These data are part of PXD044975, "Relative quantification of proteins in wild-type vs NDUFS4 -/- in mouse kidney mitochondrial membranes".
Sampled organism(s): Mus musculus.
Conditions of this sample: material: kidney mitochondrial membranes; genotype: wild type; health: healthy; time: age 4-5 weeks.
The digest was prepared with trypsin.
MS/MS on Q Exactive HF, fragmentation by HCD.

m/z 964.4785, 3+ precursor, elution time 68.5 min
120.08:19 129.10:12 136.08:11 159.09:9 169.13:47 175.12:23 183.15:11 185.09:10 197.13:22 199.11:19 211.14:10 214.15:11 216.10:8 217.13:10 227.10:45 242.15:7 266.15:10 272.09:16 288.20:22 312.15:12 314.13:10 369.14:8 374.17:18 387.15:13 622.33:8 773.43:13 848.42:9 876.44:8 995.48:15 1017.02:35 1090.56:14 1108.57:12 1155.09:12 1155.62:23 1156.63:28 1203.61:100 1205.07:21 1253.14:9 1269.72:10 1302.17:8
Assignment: DSSPVPEFPLAYLTSENRDVWAELR, 0.90
Modifications: none
Molecular formula: C130H195N33O42
Calculated monoisotopic mass: 2890.4137 Da
Cleavages seen: 9 of 24
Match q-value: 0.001
From protein: Carnitine O-palmitoyltransferase 2, mitochondrial (Cpt2, P52825)
Location: 279-303
Protein's organism: Mus musculus
Termini: one end was not made by the enzyme
Ions assigned:
- imm(F), 120.08
- imm(Y), 136.08
- imm(W), 159.09
- internal-PV-CO, 169.13
- y1+, 175.12
- internal-PL-CO, 183.15
- internal-SP, 185.09
- internal-PV, 197.13
- internal-PE-CO, 199.11
- internal-PL, 211.14
- internal-PE, 227.10
- b3-H2O+, 272.09
- y2+, 288.20
- b4-H2O+, 369.14
- internal-PEF, 374.17
- b4+, 387.15
- y6+, 773.43
- y14++, 876.44
- y17++, 1017.02
- y18++, 1090.56
- y19++, 1155.09
- y20++, 1203.61
- y21++, 1253.14